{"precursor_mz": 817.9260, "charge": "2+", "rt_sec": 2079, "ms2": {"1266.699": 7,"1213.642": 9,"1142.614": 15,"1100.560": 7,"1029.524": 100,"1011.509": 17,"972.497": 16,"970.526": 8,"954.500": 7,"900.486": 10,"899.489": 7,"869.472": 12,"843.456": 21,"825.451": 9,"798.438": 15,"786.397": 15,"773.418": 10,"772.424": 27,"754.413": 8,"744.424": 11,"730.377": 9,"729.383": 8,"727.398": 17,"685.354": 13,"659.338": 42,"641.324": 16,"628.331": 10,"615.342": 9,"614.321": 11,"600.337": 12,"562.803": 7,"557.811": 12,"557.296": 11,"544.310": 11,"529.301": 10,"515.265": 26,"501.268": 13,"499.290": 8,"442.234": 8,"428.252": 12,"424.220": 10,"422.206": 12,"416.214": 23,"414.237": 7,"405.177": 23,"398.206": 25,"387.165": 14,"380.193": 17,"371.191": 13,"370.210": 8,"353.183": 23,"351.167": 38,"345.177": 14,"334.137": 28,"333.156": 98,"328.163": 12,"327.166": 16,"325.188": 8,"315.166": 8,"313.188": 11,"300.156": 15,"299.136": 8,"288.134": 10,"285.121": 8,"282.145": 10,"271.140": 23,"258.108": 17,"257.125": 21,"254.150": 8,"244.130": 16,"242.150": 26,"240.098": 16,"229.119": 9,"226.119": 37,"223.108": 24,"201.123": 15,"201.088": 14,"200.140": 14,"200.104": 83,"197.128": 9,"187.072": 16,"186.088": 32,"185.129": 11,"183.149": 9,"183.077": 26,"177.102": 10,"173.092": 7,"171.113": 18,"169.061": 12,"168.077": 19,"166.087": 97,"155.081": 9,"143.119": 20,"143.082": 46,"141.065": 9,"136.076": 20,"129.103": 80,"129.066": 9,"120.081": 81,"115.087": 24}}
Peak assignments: 166.087 is y1 +F; 223.108 is y2 +G; 351.167 is y3 +Q; 422.206 is y4 +A; 244.130 is b3 +GSV; 345.177 is b4 +T; 416.214 is b5 +A; 544.310 is b6 +K; 659.338 is b7 +D; 772.424 is b8 +I; 843.456 is b9 +A; 972.497 is b10 +E; 1029.524 is b11 +G; 515.265 is b11(2+); 1142.614 is b12 +L; 1213.642 is b13 +A; 333.156 is y3-18; 334.137 is y3-17; 405.177 is y4-17; 226.119 is b3-18; 327.166 is b4-18; 398.206 is b5-18; 641.324 is b7-18; 754.413 is b8-18; 825.451 is b9-18; 954.500 is b10-18; 1011.509 is b11-18; 562.803 is b12-18(2+); 744.424 is a8; 240.098 is AEG-18 internal; 242.150 is GLA internal; 257.125 is AQG internal; 258.108 is AEG internal; 271.140 is AAQ internal; 300.156 is DIA internal; 313.188 is GLAA internal; 315.166 is AKD internal; 328.163 is AAQG internal; 371.191 is IAEG internal; 428.252 is AKDI internal; 120.081 is immonium F
Suggested sequence: GSVTAKDIAEGLAAQGF
Est. probability: 0.99
PTMs: none
Molecular formula: C71H115N19O25
Calculated mass: 1633.8312 Da
Mass error: +3.8 ppm
Share of listed intensity explained: 54%
Cleavages seen: 14 of 16
From protein: Large ribosomal subunit protein bL9 (rplI, A0A0K2G6G8)
Protein positions: 91-107
Neutral mass: 1633.837 Da

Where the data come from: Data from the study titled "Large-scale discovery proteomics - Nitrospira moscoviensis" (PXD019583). Source species: Nitrospira moscoviensis. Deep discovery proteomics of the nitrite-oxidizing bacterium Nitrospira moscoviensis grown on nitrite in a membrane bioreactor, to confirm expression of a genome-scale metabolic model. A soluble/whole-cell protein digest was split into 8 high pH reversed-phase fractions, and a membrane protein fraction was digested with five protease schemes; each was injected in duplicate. Sample details: strain: M-1; genome: NZ_CP011801.1; material: cells; medium: NOB mineral salts medium with nitrite; setting: membrane bioreactor, steady state; extract: membrane protein fraction (DDM solubilised). Proteins were proteolysed with chymotrypsin. Tandem mass spectra were obtained on Q Exactive.